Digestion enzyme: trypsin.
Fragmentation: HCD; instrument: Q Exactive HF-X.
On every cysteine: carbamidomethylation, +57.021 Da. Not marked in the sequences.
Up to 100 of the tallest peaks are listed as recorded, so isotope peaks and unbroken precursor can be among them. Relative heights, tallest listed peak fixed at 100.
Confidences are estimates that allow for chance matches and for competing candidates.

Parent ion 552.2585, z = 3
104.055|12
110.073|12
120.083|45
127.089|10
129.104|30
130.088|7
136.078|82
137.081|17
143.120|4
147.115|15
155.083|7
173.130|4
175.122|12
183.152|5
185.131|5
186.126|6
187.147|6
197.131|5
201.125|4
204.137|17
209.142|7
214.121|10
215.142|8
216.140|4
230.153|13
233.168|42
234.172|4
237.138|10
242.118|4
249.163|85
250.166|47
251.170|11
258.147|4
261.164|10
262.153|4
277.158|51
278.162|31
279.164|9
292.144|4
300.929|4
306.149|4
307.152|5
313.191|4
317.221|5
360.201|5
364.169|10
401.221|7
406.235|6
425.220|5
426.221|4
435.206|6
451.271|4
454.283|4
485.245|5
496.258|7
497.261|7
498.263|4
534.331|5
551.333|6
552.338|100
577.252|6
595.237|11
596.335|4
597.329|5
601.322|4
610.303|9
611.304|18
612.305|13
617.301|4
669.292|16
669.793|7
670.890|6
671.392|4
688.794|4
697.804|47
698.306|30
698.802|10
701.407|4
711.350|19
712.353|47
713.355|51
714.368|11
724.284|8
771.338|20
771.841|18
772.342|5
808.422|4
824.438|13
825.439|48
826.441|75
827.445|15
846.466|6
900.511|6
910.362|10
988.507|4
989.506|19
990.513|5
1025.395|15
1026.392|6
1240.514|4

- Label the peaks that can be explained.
  * 147.12 = y1 +K
* 204.14 = y2 +G
* 364.17 = y3 +C
* 435.21 = y4 +A
* 595.24 = y5 +C
* 724.28 = y6 +E
* 910.36 = y7 +W
* 1025.40 = y8 +D
* 577.25 = y9^2 +K
* 1240.51 = y10 +S
* 669.29 = y11^2 +P
* 697.80 = y12^2 +G
* 771.34 = y13^2 +F
* 261.16 = b2 +IF
* 129.10 = y1-H2O
* 130.09 = y1-NH3
* 186.13 = y2-H2O
* 688.79 = y12-H2O^2
* 233.17 = a2
* 242.12 = int GPS
* 313.19 = int PSK
* 120.08 = immonium F
* 234.17 = a2 M+1
* 669.79 = y11^2 M+1
* 698.31 = y12^2 M+1
* 698.80 = y12^2 M+2
* 771.84 = y13^2 M+1
* 772.34 = y13^2 M+2
* 1026.39 = y8 M+1

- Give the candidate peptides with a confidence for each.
  IFGPSKDWECACGK (prob. 0.99)
Likely co-fragmented peptide: LYITNAYSR (2+, m/z 550.80): y1 175.12, y2 262.15, b2 277.16, y3 425.22, y4 496.26, y5 610.30, y6 711.35, y7 824.44